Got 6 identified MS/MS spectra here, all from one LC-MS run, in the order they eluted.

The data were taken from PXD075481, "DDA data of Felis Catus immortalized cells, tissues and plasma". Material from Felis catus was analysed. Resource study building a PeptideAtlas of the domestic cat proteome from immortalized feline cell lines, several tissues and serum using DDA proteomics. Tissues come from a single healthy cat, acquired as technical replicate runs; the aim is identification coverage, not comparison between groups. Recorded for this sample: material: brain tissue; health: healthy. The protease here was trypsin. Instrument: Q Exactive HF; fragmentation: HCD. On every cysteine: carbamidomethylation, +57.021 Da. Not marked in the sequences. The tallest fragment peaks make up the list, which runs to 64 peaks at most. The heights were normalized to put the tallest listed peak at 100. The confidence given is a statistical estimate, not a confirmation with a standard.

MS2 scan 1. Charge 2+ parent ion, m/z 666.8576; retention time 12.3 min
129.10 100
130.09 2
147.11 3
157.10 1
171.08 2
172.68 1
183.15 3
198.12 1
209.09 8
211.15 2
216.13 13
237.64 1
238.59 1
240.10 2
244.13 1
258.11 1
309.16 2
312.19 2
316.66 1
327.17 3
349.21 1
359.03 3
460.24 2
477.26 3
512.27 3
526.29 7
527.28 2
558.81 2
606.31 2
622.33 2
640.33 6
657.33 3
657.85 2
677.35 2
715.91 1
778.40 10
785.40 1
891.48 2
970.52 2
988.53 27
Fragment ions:
- 147.11: y1 +K
- 349.21: y3 +TT
- 477.26: y4 +Q
- 606.31: y5 +E
- 677.35: y6 +A
- 778.40: y7 +T
- 891.48: y8 +L
- 988.53: y9 +P
- 558.81: y10²⁺ +K
- 129.10: y1-H2O
- 130.09: y1-NH3
- 460.24: y4-NH3
- 970.52: y9-H2O
- 327.17: b3-H2O
- 657.85: p-H2O²⁺
- 312.19: int PLT
- 512.27: int PLTAE
Suggested sequence: ESKPLTAEQTTK
How sure: 99%
Alternative assignments: none in contention
Modifications: none | Molecular formula: C56H97N15O22 | Observed mass: 1331.701 Da | Order not fixed by the main ion series: E1-S2

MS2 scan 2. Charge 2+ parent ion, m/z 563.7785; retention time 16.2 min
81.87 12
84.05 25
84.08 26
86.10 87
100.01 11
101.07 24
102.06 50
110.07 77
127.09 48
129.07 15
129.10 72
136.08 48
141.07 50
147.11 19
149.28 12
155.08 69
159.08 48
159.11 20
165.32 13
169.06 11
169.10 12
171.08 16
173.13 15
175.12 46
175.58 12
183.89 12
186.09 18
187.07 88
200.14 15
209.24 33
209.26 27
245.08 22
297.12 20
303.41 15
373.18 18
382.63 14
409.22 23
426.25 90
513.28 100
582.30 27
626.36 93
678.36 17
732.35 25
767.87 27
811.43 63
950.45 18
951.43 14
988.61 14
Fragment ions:
- 175.12: y1 +R
- 426.25: y4 +PGP
- 513.28: y5 +S
- 626.36: y6 +L
- 811.43: y8 +GQ
- 187.07: b2 +AD
- 409.22: y4-NH3
- 169.06: b2-H2O
- 159.08: a2
- 84.05: imm(E-H2O)
- 86.10: imm(L/I)
- 101.07: imm(Q)
- 102.06: imm(E)
Suggested sequence: ADEGQLSPGPR
How sure: 99%
Alternative assignments: none in contention
Modifications: none | Molecular formula: C46H75N15O18 | Observed mass: 1125.542 Da | Order not fixed by the main ion series: A1-D2, G4-Q5, P8-P10

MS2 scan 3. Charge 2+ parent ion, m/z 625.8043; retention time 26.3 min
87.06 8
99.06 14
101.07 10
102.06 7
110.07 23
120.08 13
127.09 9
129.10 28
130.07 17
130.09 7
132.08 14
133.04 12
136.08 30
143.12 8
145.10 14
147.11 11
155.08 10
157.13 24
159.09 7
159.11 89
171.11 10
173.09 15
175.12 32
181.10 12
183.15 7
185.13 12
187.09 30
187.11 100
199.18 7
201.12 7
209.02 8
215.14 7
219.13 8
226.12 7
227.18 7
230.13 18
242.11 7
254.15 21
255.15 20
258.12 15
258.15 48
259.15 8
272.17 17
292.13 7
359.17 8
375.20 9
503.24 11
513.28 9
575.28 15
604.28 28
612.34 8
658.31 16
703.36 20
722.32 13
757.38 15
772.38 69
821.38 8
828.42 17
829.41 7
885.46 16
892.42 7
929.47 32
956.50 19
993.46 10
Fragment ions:
- 175.12: y1 +R
- 375.20: y3 +AE
- 575.28: y5 +AE
- 722.32: y6 +M[+15.9949]
- 821.38: y7 +V
- 892.42: y8 +A
- 993.46: y9 +T
- 258.12: b2 +AW
- 359.17: b3 +T
- 757.38: y7-CH4SO
- 828.42: y8-CH4SO
- 929.47: y9-CH4SO
- 658.31: b6-H2O
- 230.13: a2
- 102.06: imm(E)
- 159.09: imm(W)
Suggested sequence: AWTAVM[+15.9949]AEAER
How sure: 90%
Alternative assignments: none in contention
Modifications: oxidation on M6 | Molecular formula: C53H83N15O18S | Observed mass: 1249.594 Da | Order not fixed by the main ion series: A1-W2, A7-E8, A9-E10

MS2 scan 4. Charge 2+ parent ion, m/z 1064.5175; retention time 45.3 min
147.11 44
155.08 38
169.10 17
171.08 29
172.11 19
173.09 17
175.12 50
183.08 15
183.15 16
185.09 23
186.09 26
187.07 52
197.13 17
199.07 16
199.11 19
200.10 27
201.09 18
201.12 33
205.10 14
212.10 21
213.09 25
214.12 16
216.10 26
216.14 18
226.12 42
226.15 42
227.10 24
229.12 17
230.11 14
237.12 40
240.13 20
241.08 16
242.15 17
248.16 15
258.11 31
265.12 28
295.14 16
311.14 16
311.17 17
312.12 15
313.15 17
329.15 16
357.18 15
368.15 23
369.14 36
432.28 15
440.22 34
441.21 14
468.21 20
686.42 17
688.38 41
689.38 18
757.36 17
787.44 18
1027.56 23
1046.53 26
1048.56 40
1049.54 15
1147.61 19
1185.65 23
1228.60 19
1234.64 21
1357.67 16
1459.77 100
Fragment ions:
- 175.12: y1 +R
- 688.38: y7
- 787.44: y8 +V
- 1048.56: y10 +NF
- 1147.61: y11 +V
- 1234.64: y12 +S
- 1459.77: y14 +PQ
- 265.12: b2 +TY
- 237.12: a2
- 216.10: int GAS
- 258.11: int GAE
- 295.14: int PQS-H2O
- 313.15: int PQS
Suggested sequence: TYFGAEPQSVNFVGASGQIR
How sure: 90%
Alternative assignments: none in contention
Modifications: none | Molecular formula: C95H142N26O30 | Observed mass: 2127.020 Da | Order not fixed by the main ion series: T1-Y2, F3-E6, P7-Q8, N11-F12, G14-I19

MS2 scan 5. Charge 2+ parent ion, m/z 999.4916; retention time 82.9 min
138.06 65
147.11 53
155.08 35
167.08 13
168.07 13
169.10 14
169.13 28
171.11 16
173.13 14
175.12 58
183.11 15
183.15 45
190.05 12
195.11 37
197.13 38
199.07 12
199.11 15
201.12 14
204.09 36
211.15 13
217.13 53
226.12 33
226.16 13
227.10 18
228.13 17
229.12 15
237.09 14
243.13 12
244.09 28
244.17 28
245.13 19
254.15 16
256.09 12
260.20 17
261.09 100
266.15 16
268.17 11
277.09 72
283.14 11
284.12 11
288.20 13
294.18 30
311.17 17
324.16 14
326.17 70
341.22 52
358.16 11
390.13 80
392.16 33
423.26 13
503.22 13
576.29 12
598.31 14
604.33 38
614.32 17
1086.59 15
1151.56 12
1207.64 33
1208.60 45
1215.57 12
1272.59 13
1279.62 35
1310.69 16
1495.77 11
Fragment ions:
- 147.11: y1 +K
- 260.20: y2 +L
- 423.26: y3 +Y
- 1495.77: y13
- 261.09: b2 +[+42.0106]-AM[+15.9949]
- 390.13: b3 +E
- 503.22: b4 +L
Suggested sequence: [+42.0106]-AM[+15.9949]ELSDANLQTLTEYLK
How sure: 90%
Alternative assignments: none in contention
Modifications: acetylation on the N-terminus and oxidation on M2 | Molecular formula: C86H140N20O32S | Observed mass: 1996.969 Da | Order not fixed by the main ion series: A1-M2, S5-E14

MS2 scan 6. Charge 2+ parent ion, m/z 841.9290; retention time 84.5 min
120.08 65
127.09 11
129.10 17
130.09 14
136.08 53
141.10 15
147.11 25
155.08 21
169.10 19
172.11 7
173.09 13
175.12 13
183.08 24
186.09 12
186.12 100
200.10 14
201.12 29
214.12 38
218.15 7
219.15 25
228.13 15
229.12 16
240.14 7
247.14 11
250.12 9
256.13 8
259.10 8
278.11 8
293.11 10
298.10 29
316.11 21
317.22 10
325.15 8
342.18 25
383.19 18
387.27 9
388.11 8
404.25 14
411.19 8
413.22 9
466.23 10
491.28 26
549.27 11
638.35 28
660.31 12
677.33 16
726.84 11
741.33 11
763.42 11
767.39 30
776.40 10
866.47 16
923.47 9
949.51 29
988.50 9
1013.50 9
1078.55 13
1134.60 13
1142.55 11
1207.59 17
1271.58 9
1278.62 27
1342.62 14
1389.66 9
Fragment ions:
- 175.12: y1 +R
- 387.27: y3 +VI
- 763.42: y6 +NFD
- 949.51: y8 +SV
- 1134.60: y10 +GQ
- 247.14: b2 +VF
- 549.27: b5 +STN
- 219.15: a2
- 120.08: imm(F)
Suggested sequence: VFSTNGQSVNFDVIR
How sure: 90%
Alternative assignments: none in contention
Modifications: none | Molecular formula: C74H115N21O24 | Observed mass: 1681.843 Da | Order not fixed by the main ion series: V1-F2, S3-N5, G6-Q7, S8-V9, N10-D12, V13-I14
Likely co-fragmented peptide: NVQAEEM[+15.9949]VEFSSGLK/2 at m/z 842.40, with y1 147.11, b2 214.12, y3 317.22, b3 342.18, y4 404.25, b4 413.22, y5 491.28, y6 638.35, y7 767.39, y8 866.47, y9 1013.50, y10 1142.55, y12 1342.62